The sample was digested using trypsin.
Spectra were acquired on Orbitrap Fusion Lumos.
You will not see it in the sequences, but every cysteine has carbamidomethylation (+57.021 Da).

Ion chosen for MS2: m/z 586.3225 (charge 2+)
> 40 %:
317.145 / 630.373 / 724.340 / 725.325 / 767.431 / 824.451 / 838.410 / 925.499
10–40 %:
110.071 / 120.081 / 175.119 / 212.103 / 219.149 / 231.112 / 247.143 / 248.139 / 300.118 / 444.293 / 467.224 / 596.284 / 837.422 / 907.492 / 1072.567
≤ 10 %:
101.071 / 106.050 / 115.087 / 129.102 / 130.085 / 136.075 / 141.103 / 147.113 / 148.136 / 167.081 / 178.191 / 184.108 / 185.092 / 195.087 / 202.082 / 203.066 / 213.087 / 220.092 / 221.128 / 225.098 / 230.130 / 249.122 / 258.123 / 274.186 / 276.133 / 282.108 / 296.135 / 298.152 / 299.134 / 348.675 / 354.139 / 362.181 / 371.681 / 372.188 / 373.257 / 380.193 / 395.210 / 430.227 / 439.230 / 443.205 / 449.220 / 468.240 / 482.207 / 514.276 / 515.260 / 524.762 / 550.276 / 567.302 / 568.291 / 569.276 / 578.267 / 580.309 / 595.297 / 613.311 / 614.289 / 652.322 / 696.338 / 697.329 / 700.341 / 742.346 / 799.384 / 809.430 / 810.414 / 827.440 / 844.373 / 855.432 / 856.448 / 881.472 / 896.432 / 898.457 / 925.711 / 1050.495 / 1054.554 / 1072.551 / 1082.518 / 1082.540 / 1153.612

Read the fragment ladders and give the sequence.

The precursor has m/z 586.3225 and charge 2+, which gives a neutral mass of 1170.630 Da.

Here is the y series, read from the C-terminus and starting from water plus a proton (19.018):
y1 175.119: +156.101 = R
y2 274.186: +99.067 = V
y3 373.257: +99.071 = V
y4 444.293: +71.036 = A
y5 630.373: +186.080 = W
y6 767.431: +137.058 = H
y7 824.451: +57.020 = G
y8 925.499: +101.048 = T
y9 1072.567: +147.068 = F
Taking the last y ion from MH+ leaves 99.07 = V

Start at 1.007 (a proton) and follow the b series from the N-terminus:
b2 247.143: +246.136 = possibly F + V (order not shown)
b ion 799.384: +552.241 = a stretch of undetermined residues
b ion 898.457: +99.073 = V
The whole peptide (MH+ - H2O) lies 255.17 above the last b ion, matching possibly R + V (order not shown)

Peptide match VFTGHWAVVR; calc. mass 1170.630 Da.

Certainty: secure
Ion assignments: 925.499 y8 | 630.373 y5 | 824.451 y7 | 767.431 y6 | 1072.567 y9 | 219.149 a2 | 120.081 imm. F | 444.293 y4 | 247.143 b2 | 110.071 imm. H | 175.119 y1 | 231.112 int. FT-H2O | 907.492 y8-H2O | 1054.554 y9-H2O | 799.384 b7 | 258.123 int. WA | 296.135 int. TGH | 195.087 int. GH | 274.186 y2 | 373.257 y3 | 221.128 int. FT-CO | 249.122 int. FT | 443.205 int. FTGH | 230.130 int. WA-CO | 898.457 b8